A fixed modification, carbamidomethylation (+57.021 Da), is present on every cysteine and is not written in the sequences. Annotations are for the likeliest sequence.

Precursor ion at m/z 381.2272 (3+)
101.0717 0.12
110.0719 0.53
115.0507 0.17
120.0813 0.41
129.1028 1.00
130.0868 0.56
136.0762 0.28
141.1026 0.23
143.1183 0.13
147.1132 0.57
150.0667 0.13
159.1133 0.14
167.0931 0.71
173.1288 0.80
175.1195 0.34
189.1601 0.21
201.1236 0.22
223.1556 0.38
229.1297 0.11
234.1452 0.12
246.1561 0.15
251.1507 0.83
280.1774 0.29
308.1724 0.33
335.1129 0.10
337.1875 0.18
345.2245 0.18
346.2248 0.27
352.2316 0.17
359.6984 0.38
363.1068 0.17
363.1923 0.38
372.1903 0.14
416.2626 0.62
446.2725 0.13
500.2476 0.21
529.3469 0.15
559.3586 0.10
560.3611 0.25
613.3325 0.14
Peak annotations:
  175.12 y1
  246.16 y2
  345.22 y3
  416.26 y4
  529.35 y5
  372.19 b2
  500.25 b3
  613.33 b4
  229.13 y2-NH3
  101.07 Imm-Q
Likeliest peptide: K[+114.0429]EQILAVAR
ID confidence: 99%
Modified residues: a diglycine remnant of ubiquitin on K1 | Calculated mass: 1140.6615 Da | Intensity explained: 17% | Source protein: AP-5 complex subunit sigma-1 (AP5S1, Q9NUS5) | Protein's organism: Homo sapiens | Precursor neutral mass: 1140.660 Da | Order not shown by the fragments: K1-E2

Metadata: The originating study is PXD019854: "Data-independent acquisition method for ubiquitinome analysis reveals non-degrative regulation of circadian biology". In terms of species, the sample is from Homo sapiens. The digestion used trypsin. Note that the data were acquired on Q Exactive with HCD fragmentation.